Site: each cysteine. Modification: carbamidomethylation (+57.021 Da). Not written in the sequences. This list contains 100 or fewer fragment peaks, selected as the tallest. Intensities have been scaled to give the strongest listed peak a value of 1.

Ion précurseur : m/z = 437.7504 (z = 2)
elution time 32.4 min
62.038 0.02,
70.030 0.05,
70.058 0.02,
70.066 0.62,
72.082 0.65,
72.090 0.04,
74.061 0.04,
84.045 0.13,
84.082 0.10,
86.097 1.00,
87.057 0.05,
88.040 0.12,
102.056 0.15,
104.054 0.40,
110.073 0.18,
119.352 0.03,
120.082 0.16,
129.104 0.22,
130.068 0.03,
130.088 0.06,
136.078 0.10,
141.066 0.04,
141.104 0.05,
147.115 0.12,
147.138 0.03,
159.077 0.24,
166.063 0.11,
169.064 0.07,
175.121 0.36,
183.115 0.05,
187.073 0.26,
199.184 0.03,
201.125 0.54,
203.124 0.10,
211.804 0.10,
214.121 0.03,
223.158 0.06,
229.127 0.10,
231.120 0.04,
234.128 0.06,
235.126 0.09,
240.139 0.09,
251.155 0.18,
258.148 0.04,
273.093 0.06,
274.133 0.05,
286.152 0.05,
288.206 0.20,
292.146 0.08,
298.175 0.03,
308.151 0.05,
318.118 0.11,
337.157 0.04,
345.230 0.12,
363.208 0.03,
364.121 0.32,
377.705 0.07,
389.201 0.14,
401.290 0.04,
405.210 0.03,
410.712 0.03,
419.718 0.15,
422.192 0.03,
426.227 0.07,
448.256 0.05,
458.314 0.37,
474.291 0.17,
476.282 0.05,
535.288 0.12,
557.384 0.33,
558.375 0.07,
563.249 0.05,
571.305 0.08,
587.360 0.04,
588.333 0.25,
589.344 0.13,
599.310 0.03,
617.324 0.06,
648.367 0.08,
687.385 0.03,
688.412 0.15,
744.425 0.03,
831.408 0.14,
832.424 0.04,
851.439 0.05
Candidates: {"DAMVLVAR": 0.95}
Calculated monoisotopic mass: 873.4742 Da | Mass error: +13.7 ppm | Source protein: Nuclear receptor coactivator 5 (NCOA5, Q9HCD5) | Residues: 285-292 | Organism: Homo sapiens | Order not shown by the fragments: D1-A2, V6-A7
Peak annotations: 72.082 -> immonium V | 86.097 -> immonium L/I | 88.040 -> a(1) | 104.054 -> immonium M | 159.077 -> a(2) | 169.064 -> b(2)-H2O | 175.121 -> y(1) | 187.073 -> b(2) | 318.118 -> b(3) | 345.230 -> y(3) | 458.314 -> y(4) | 557.384 -> y(5)

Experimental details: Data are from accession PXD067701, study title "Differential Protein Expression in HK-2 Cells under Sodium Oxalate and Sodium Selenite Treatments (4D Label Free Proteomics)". Organism(s): Homo sapiens. Conditions of this sample: strain: HK-2; material: cells. Proteins were subjected to digestion with trypsin. Instrument = Q Exactive; fragmentation = HCD.